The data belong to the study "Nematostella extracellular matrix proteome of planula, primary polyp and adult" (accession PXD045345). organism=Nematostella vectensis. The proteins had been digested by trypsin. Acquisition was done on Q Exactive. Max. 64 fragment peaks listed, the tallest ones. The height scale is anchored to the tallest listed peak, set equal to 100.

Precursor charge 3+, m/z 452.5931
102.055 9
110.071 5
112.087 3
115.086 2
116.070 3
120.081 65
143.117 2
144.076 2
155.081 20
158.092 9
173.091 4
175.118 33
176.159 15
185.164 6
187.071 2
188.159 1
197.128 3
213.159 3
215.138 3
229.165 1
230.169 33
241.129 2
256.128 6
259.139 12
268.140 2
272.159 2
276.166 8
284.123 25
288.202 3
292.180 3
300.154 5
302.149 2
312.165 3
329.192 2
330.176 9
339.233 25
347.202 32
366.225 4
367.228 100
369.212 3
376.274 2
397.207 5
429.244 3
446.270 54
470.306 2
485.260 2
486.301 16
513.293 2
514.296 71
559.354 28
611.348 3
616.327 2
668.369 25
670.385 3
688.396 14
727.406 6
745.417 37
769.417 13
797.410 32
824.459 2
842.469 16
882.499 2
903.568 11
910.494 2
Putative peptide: (+229.16)-HFPGEIVATR 0.99
Modified residues: a TMT 6/10/11-plex tag on the N-terminus; Formula: C59[13C]4H99N16[15N]O16; Precursor error: +1.1 ppm; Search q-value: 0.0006; Protein match: glutamine--fructose-6-phosphate transaminase (isomerizing) (NEMVEDRAFT_v1g175439, A7SXV0); Position in protein: 187-196; Protein's organism: Nematostella vectensis; Residues the ladder does not order: none
Peak identities: E immonium at 102.055 | H immonium at 110.071 | R-17 immonium at 112.087 | F immonium at 120.081 | internal PG at 155.081 | y1-17 at 158.092 | internal AT at 173.091 | y1 at 175.118 | internal IV-28 at 185.164 | internal GE at 187.071 | internal IV at 213.159 | whole tag at 230.169 | y2-17 at 259.139 | internal VAT at 272.159 | y2 at 276.166 | internal PGE at 284.123 | internal GEI at 300.154 | internal FPG at 302.149 | y3-18 at 329.192 | y3-17 at 330.176 | a1 at 339.233 | y3 at 347.202 | b1 at 367.228 | internal PGEI at 397.207 | y4-17 at 429.244 | y4 at 446.270 | a2 at 486.301 | b2 at 514.296 | y5 at 559.354 | b3 at 611.348 | b4 at 668.369 | y6-18 at 670.385 | y6 at 688.396 | y7-18 at 727.406 | y7 at 745.417 | a5 at 769.417 | b5 at 797.410 | y8-18 at 824.459 | y8 at 842.469 | a6 at 882.499 | b6 at 910.494